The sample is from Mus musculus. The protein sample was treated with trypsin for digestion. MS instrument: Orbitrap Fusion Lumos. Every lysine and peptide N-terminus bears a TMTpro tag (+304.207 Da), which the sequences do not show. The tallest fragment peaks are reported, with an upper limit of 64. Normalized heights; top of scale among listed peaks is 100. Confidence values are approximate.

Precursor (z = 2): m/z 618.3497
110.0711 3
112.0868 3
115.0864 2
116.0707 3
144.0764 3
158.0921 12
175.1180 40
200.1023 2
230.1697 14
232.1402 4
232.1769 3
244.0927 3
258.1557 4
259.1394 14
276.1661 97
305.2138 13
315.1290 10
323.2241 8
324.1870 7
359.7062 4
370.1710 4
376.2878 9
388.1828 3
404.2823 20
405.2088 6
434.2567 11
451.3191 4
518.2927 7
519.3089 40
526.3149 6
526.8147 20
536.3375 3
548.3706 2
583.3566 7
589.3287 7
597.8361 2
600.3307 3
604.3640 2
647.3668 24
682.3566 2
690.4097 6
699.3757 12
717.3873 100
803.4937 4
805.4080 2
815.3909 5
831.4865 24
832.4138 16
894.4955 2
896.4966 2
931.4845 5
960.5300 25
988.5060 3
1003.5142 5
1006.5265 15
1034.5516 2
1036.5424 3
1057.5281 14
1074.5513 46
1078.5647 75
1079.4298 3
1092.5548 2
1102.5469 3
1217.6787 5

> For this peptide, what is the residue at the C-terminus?
Arginine, i.e. R.

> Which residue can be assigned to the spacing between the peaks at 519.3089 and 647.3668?
The spacing comes out at 128.0579. That corresponds to glutamine (Q), residue mass 128.0586.

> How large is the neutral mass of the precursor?
1234.685 Da = 2 × (m/z − 1.00728).

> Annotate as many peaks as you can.
175.12 (y1 +R), 276.17 (y2 +T), 405.21 (y3 +E), 518.29 (y4 +L), 589.33 (y5 +A), 717.39 (y6 +Q), 832.41 (y7 +D), 404.28 (b1 +V), 519.31 (b2 +D), 647.37 (b3 +Q), 831.49 (b5 +AL), 960.53 (b6 +E), 158.09 (y1-NH3), 258.16 (y2-H2O), 259.14 (y2-NH3), 388.18 (y3-NH3), 699.38 (y6-H2O), 815.39 (y7-NH3), 376.29 (a1), 803.49 (a5), 200.10 (QA internal), 244.09 (DQ internal), 315.13 (DQA internal), 112.09 (Imm-R-NH3), 305.21 (tag ion)

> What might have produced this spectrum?
* VDQALETR, probability 99%

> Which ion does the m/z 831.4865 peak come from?
Peak at m/z 831.4865, assigned b5: the first 5 residues (VDQAL), charge 1+.

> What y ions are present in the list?
y1, y2, y3, y4, y5, y6 and y7.

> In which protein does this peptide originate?
Integrin alpha-7 (Itga7, Q61738), residues 150 to 157.